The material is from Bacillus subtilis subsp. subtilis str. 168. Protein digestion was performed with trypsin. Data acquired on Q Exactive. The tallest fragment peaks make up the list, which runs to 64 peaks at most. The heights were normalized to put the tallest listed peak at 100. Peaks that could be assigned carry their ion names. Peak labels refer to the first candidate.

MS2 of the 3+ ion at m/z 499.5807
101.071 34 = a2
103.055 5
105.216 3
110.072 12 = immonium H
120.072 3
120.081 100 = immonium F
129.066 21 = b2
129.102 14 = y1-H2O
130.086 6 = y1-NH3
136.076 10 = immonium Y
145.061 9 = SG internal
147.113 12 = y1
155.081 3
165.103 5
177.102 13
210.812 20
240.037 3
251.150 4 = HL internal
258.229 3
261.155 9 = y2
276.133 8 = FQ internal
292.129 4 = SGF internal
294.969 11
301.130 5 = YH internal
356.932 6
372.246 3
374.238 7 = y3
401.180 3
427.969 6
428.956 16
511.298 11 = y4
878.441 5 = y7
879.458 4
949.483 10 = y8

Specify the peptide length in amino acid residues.
It has 14 residues.

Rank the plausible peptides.
GASGFQAGFYHLNK (prob. 0.99)

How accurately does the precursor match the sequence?
Error -0.4 ppm vs. calculated m/z 499.5809.